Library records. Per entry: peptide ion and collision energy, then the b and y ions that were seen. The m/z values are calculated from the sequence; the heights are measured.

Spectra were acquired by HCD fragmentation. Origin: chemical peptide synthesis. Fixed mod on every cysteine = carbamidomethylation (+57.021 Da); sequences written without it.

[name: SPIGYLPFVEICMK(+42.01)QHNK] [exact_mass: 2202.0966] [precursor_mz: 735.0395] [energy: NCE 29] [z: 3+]
#peak_mz, Abundance (%), annotation
147.113, 6, y1+
185.092, 36, b2+
261.156, 12, y2+
298.176, 7, b3+
355.198, 13, b4+
398.215, 6, y3+
518.261, 5, b5+
526.273, 5, y4+
550.771, 4, y8++
631.345, 11, b6+
696.379, 16, y5+
738.360, 4, y11++
786.887, 100, y12++
827.419, 12, y6+
843.429, 13, y13++
924.960, 4, y14++
953.471, 27, y15++
987.450, 26, y7+
1010.013, 7, y16++
1100.534, 13, y8+
1103.577, 6, b10+
1229.577, 19, y9+
1328.645, 6, y10+
1572.766, 14, y12+

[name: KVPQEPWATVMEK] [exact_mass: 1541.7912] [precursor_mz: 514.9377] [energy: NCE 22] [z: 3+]
#peak_mz, Abundance (%), annotation
147.113, 10, y1+
228.171, 20, b2+
276.155, 3, y2+
291.666, 3, b5++
304.160, 3, y5++
339.678, 6, y6++
340.192, 3, b6++
407.196, 15, y3+
433.232, 13, b7++
453.282, 17, b4+
468.751, 16, b8++
481.244, 100, y8++
506.264, 43, y4+
519.274, 4, b9++
582.325, 50, b5+
607.312, 44, y5+
658.321, 37, y11++
678.349, 64, y6+
864.428, 18, y7+
865.457, 20, b7+
936.494, 4, b8+
961.481, 28, y8+

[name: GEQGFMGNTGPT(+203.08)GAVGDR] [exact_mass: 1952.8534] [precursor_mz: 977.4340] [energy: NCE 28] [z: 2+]
#peak_mz, Abundance (%), annotation
175.119, 27, y1+
187.071, 13, b2+
315.130, 24, b3+
347.167, 100, y3+
372.151, 8, b4+
446.236, 39, y4+
517.273, 15, y5+
519.220, 33, b5+
574.294, 48, y6+
650.260, 29, b6+
975.474, 13, y8+
1032.496, 34, y9+
1133.543, 13, y10+
1247.586, 12, y11+
1304.608, 36, y12+
1435.648, 13, y13+

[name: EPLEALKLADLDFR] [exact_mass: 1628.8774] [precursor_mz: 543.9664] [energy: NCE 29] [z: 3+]
#peak_mz, Abundance (%), annotation
175.119, 6, y1+
227.103, 1, b2+
275.653, 3, y4++
322.187, 100, y2+
340.187, 2, b3+
437.214, 28, y3+
489.274, 32, y8++
545.816, 18, y9++
550.298, 28, y4+
581.335, 46, y10++
645.856, 45, y11++
665.325, 57, y5+
702.398, 33, y12++
736.362, 64, y6+
750.925, 2, y13++
849.446, 52, y7+
977.541, 11, y8+

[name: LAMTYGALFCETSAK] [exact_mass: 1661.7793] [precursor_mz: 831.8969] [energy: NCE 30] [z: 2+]
#peak_mz, Abundance (%), annotation
147.113, 11, y1+
185.128, 36, b2+
218.150, 3, y2+
305.182, 9, y3+
316.169, 8, b3+
406.230, 11, y4+
417.217, 13, b4+
535.272, 12, y5+
695.303, 25, y6+
842.371, 51, y7+
955.455, 35, y8+
1026.492, 22, y9+
1083.514, 100, y10+
1246.577, 49, y11+
1347.625, 34, y12+
1478.665, 8, y13+

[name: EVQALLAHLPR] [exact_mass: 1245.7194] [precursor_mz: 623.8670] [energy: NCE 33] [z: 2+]
#peak_mz, Abundance (%), annotation
175.119, 13, y1+
229.118, 18, b2+
272.172, 59, y2+
297.180, 2, y5++
353.722, 6, y6++
357.177, 33, b3+
385.256, 31, y3+
410.264, 9, y7++
428.214, 34, b4+
445.782, 11, y8++
509.811, 28, y9++
522.315, 50, y4+
541.298, 13, b5+
559.346, 9, y10++
593.352, 94, y5+
654.382, 5, b6+
706.436, 100, y6+
725.419, 4, b7+
819.520, 65, y7+
862.478, 6, b8+
890.557, 72, y8+
975.562, 5, b9+
1018.616, 40, y9+

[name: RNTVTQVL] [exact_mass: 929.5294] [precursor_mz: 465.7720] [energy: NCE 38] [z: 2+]
#peak_mz, Abundance (%), annotation
132.102, 29, y1+
231.170, 12, y2+
236.137, 4, b4++
271.151, 6, b2+
286.661, 8, b5++
372.199, 42, b3+
471.267, 40, b4+
572.315, 38, b5+
700.374, 100, b6+
799.442, 6, b7+

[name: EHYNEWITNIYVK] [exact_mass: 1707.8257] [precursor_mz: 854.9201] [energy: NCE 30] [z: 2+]
#peak_mz, Abundance (%), annotation
147.113, 24, y1+
246.181, 24, y2+
267.109, 100, b2+
409.245, 33, y3+
430.172, 49, b3+
486.714, 3, b7++
522.329, 10, y4+
537.238, 2, b8++
544.215, 8, b4+
594.259, 3, b9++
636.372, 10, y5+
650.801, 4, b10++
673.258, 14, b5+
737.419, 27, y6+
790.399, 7, y12++
850.503, 18, y7+
859.337, 15, b6+
972.421, 11, b7+
1036.583, 17, y8+
1073.469, 3, b8+
1165.625, 8, y9+
1187.512, 8, b9+
1279.668, 15, y10+
1300.596, 7, b10+
1442.731, 16, y11+

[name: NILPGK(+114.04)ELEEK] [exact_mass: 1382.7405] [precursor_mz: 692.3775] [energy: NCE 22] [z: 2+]
#peak_mz, Abundance (%), annotation
228.134, 34, b2+
276.155, 2, y2+
341.218, 39, b3+
522.272, 30, y8++
578.814, 42, y9++
635.356, 4, y10++
946.484, 3, y7+
979.557, 1, b8+
1043.537, 100, y8+
1108.600, 2, b9+
1156.621, 19, y9+